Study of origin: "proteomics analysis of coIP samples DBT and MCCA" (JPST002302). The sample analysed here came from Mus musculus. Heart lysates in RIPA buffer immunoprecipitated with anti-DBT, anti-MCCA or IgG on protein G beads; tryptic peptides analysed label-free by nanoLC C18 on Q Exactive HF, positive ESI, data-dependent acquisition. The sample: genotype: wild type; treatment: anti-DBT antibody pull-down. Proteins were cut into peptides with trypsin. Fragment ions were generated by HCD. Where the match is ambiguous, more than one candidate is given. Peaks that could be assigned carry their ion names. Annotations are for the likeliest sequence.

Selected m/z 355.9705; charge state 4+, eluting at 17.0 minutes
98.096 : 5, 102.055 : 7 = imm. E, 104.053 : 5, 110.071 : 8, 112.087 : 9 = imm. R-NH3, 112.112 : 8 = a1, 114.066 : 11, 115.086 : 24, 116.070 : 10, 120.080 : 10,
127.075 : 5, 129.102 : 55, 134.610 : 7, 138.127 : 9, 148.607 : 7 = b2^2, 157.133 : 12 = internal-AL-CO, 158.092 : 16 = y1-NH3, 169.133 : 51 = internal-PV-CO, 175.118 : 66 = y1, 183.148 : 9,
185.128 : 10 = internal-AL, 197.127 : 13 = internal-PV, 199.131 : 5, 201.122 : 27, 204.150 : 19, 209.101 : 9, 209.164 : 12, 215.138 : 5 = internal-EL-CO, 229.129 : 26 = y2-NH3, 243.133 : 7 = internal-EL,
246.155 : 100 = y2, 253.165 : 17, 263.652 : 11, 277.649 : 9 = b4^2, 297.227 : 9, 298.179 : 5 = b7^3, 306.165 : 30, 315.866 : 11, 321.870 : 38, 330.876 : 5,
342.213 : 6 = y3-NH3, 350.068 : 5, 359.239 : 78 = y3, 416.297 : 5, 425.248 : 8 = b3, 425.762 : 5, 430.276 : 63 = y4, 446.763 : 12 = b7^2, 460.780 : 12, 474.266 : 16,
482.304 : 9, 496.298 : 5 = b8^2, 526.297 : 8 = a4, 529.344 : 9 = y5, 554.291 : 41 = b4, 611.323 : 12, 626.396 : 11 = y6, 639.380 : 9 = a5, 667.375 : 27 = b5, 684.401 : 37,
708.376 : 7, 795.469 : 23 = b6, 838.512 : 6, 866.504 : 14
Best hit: [Delta:H(2)C(2)]-LREELKPVALAR (moderate, 75%); or another sequence or form (very low, 25%)
Measured neutral mass: 1419.853 Da